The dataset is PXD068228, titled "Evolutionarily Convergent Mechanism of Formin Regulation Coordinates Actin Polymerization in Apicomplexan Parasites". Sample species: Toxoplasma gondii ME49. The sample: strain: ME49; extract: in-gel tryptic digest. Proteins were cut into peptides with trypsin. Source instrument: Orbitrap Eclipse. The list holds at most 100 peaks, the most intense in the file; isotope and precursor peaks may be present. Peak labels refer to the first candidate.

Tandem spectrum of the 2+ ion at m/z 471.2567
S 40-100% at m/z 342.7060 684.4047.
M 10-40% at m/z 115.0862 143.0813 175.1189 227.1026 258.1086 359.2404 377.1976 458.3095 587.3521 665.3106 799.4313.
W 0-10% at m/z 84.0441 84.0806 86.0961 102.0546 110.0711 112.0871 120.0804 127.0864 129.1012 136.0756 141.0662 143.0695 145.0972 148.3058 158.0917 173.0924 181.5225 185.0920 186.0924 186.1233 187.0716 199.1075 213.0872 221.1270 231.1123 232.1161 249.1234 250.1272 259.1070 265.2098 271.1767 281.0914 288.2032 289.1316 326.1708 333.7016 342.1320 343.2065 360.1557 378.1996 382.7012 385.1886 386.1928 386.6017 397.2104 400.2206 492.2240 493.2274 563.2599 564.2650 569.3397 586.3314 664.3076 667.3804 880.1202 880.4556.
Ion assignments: y1 +R (175.1189), y2 +L (288.2032), y3 +A (359.2404), y4 +V (458.3095), y5 +E (587.3521), y6 +P (684.4047), y6^2+ (342.7060), y7 +D (799.4313), y7^2+ (400.2206), b2 +AA (143.0813), b3 +D (258.1086), y1-NH3 (158.0917), y2-NH3 (271.1767), y5-H2O (569.3397), y6-NH3 (667.3804), y6-H2O^2+ (333.7016), a2 (115.0862), internal-DP-CO (185.0920), internal-AD (187.0716), internal-PE-CO (199.1075), internal-DP (213.0872), internal-PE (227.1026), internal-PEV (326.1708), internal-DPE (342.1320), internal-PEVA (397.2104), E-H2O immonium (84.0441), L/I immonium (86.0961), E immonium (102.0546), R-NH3 immonium (112.0871), y6^2+ 13C (343.2065)
Call: AADPEVALR
Certainty: confident
Modified residues: none
Intensity explained: 74%
Cleavages seen: 7 of 8
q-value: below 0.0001
Source protein: Noc2p family protein (TGME49_260320, S8F1C8)
Position in protein: 800-808
Taxon: Toxoplasma gondii
Order taken from the database: none
Probably mixed in: EFTADAMR (2+, m/z 470.71): y3 (377.1976), y4 (492.2240), y5 (563.2599), y6 (664.3076)